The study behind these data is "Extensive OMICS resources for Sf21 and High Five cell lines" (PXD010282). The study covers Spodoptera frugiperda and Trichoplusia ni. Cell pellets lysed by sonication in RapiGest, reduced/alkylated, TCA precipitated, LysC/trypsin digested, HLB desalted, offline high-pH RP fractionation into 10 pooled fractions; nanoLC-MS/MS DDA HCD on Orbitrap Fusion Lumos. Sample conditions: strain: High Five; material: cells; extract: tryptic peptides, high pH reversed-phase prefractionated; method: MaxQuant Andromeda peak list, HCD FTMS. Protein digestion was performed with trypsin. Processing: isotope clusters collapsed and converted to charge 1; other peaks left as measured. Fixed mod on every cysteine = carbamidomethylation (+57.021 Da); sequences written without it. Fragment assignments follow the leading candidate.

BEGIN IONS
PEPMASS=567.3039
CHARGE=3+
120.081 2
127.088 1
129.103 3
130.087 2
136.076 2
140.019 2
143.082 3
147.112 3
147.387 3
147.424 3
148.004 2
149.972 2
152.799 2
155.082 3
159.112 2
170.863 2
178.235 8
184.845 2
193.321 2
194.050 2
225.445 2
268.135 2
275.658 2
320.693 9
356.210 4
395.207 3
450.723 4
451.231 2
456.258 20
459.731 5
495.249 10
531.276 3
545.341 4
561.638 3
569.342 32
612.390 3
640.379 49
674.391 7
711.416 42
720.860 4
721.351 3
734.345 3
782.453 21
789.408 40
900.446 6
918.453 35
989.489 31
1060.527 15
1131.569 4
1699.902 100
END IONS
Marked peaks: 147.112 -> y1 +K; 545.341 -> y4 +ERL; 674.391 -> y5 +E; 789.408 -> y6 +D; 395.207 -> y6++; 918.453 -> y7 +E; 459.731 -> y7++; 989.489 -> y8 +A; 495.249 -> y8++; 1060.527 -> y9 +A; 1131.569 -> y10 +A; 456.258 -> b4; 569.342 -> b5 +I; 640.379 -> b6 +A; 320.693 -> b6++; 711.416 -> b7 +A; 356.210 -> b7++; 782.453 -> b8 +A; 720.860 -> b13++; 129.103 -> y1-H2O; 130.087 -> y1-NH3; 900.446 -> y7-H2O; 450.723 -> y7-H2O++; 127.088 -> b2-NH3++; 1699.902 -> precursor; 143.082 -> AA internal
Putative IDs:
* RLDAIAAAEDEERLK | confident
PTMs: none
Chemical formula: C71H122N22O26
Intensity explained: 88%
Backbone bonds with an ion: 10 of 14
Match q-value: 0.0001
Stretches of unproven order: R1-A4, E12-R13